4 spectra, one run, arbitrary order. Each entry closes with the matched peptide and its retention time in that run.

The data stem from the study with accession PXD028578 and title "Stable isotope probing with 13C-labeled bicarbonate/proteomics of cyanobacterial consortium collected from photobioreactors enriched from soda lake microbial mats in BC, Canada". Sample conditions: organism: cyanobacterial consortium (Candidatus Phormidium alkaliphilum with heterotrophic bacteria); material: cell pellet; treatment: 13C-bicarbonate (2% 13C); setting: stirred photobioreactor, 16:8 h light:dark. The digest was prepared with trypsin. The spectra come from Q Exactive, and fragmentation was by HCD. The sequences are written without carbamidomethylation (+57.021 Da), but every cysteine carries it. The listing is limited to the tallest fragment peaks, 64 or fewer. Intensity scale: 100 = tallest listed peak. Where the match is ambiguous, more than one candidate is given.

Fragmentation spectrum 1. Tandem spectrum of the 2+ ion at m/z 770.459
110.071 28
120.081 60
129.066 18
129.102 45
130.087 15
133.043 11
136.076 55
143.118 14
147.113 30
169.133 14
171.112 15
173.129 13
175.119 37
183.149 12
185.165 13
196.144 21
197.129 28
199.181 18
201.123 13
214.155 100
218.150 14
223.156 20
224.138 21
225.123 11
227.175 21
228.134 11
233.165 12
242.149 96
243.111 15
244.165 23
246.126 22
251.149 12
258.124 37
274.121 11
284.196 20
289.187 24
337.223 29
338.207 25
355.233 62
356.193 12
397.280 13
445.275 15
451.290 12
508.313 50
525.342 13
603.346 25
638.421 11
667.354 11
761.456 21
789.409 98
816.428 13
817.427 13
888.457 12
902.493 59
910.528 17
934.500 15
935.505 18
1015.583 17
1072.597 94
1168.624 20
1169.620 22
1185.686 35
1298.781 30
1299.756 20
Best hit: QILLGLIGEGTGVAAK
P(correct): 0.99
What each peak is: 147.113 = y1 +K | 218.150 = y2 +A | 289.187 = y3 +A | 445.275 = y5 +GV | 603.346 = y7 +GT | 789.409 = y9 +GE | 902.493 = y10 +I | 1015.583 = y11 +L | 1072.597 = y12 +G | 1185.686 = y13 +L | 242.149 = b2 +QI | 355.233 = b3 +L | 525.342 = b5 +LG | 638.421 = b6 +L | 129.102 = y1-H2O | 130.087 = y1-NH3 | 201.123 = y2-NH3 | 224.138 = b2-H2O | 225.123 = b2-NH3 | 337.223 = b3-H2O | 338.207 = b3-NH3 | 451.290 = b4-NH3 | 508.313 = b5-NH3 | 214.155 = a2 | 761.456 = precursor-H2O++ | 143.118 = internal LG-CO | 171.112 = internal LG | 199.181 = internal IL-CO | 227.175 = internal IL | 228.134 = internal GVA | 284.196 = internal LLG | 397.280 = internal ILLG
Elution time: 170.2 minutes

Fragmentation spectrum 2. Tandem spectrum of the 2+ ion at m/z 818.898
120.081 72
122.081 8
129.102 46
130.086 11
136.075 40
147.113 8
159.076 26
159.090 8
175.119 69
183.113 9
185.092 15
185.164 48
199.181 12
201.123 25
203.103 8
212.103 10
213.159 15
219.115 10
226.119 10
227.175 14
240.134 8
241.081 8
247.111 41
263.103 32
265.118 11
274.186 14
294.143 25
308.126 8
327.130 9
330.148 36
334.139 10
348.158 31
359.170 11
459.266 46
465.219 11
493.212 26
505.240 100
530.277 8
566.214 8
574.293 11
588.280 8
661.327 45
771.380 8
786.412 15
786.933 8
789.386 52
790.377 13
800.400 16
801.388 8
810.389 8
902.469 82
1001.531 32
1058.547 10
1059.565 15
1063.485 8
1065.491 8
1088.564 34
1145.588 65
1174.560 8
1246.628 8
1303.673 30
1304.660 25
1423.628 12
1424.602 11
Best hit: FN(+0.98)AGTGSVLQSDGQVR
P(correct): 0.98
What each peak is: 175.119 = y1 +R | 274.186 = y2 +V | 459.266 = y4 +GQ | 574.293 = y5 +D | 661.327 = y6 +S | 789.386 = y7 +Q | 902.469 = y8 +L | 1001.531 = y9 +V | 1088.564 = y10 +S | 1145.588 = y11 +G | 1246.628 = y12 +T | 1303.673 = y13 +G | 263.103 = b2 +FN(+0.98) | 334.139 = b3 +A | 771.380 = y7-H2O | 810.389 = precursor-NH3++ | 159.076 = internal GT | 185.164 = internal VL-CO | 213.159 = internal VL | 120.081 = imm F
Elution time: 108.3 minutes

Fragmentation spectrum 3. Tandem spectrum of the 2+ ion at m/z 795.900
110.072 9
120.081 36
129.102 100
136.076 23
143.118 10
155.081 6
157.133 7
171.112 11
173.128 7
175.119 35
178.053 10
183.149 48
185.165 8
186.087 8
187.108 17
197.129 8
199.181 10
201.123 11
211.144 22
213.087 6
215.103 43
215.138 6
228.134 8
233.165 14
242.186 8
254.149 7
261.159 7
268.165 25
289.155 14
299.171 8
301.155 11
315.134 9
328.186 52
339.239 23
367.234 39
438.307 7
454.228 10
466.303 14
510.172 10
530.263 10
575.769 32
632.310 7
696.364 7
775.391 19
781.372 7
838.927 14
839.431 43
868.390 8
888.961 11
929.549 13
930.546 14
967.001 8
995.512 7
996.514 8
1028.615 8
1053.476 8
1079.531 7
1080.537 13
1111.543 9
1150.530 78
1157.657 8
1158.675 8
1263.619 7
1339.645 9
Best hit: DVILPGQSGFELCR
P(correct): 0.99
What each peak is: 175.119 = y1 +R | 781.372 = y6 | 868.390 = y7 +S | 1053.476 = y9 +GQ | 1150.530 = y10 +P | 575.769 = y10++ | 1263.619 = y11 +L | 632.310 = y11++ | 215.103 = b2 +DV | 328.186 = b3 +I | 996.514 = b10-H2O | 187.108 = a2 | 268.165 = internal LPG | 120.081 = imm F
Elution time: 162.0 minutes

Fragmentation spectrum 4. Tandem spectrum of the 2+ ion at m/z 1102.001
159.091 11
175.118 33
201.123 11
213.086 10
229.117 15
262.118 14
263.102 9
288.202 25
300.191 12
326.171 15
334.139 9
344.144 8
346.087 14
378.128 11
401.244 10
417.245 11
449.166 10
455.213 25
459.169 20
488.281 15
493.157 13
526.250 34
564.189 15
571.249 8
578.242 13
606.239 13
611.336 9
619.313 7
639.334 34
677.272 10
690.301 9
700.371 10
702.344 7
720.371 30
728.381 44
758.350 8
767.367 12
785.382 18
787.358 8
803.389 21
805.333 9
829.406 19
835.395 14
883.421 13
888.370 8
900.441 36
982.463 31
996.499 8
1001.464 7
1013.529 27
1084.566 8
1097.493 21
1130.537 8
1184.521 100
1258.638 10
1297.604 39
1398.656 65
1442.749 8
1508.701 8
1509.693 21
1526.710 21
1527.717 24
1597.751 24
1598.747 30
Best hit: LDDDFAQTISDFDTMAELR
P(correct): 0.99
What each peak is: 175.118 = y1 +R | 288.202 = y2 +L | 417.245 = y3 +E | 488.281 = y4 +A | 720.371 = y6 +TM | 835.395 = y7 +D | 982.463 = y8 +F | 1097.493 = y9 +D | 1184.521 = y10 +S | 1297.604 = y11 +I | 1398.656 = y12 +T | 1526.710 = y13 +Q | 1597.751 = y14 +A | 229.117 = b2 +LD | 344.144 = b3 +D | 459.169 = b4 +D | 606.239 = b5 +F | 677.272 = b6 +A | 805.333 = b7 +Q | 1508.701 = y13-H2O | 1509.693 = y13-NH3 | 888.370 = b8-H2O | 201.123 = a2 | 578.242 = a5 | 263.102 = internal DF | 334.139 = internal DFA | 346.087 = internal DDD | 378.128 = internal DDF | 449.166 = internal DDFA | 493.157 = internal DDDF | 1527.717 = y13 isotope | 1598.747 = y14 isotope
Elution time: 220.4 minutes